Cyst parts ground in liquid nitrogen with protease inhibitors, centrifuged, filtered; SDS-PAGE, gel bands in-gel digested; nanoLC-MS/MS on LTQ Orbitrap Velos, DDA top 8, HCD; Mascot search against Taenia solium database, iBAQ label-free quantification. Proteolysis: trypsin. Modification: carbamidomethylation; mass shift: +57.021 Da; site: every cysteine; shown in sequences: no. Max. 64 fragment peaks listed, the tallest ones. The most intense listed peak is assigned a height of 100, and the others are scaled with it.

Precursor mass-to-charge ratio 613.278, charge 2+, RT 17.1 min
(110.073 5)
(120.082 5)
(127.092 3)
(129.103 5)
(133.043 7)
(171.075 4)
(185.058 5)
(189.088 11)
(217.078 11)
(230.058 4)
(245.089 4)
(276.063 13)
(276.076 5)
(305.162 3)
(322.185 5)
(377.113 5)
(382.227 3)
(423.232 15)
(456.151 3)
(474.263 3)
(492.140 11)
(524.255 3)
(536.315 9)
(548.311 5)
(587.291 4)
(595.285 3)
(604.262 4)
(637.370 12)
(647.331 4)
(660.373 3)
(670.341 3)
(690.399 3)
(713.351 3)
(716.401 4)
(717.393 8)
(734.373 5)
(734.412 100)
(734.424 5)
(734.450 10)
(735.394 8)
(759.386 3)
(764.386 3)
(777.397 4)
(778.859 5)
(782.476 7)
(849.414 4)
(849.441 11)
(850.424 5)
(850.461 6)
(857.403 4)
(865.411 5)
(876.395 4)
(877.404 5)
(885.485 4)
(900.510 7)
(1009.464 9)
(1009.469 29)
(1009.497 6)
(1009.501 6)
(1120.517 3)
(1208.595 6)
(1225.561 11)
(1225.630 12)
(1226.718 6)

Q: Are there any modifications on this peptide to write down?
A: Modifications to report: none.

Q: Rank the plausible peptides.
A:
1. SECDPTLTFR [almost certain, 99%]

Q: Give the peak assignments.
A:
m/z 120.082: immonium F
m/z 133.043: immonium C(cam)
m/z 189.088: a2
m/z 217.078: b2
m/z 305.162: y2-NH3
m/z 322.185: y2
m/z 377.113: b3
m/z 423.232: y3
m/z 492.140: b4
m/z 536.315: y4
m/z 604.262: parent-H2O(2+)
m/z 637.370: y5
m/z 716.401: y6-H2O
m/z 717.393: y6-NH3
m/z 734.424: y6
m/z 849.441: y7
m/z 1009.469: y8
m/z 1120.517: y9-H2O

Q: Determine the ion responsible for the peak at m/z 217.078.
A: That's b2 at m/z 217.078, in other words the first 2 residues (SE), charge 1+.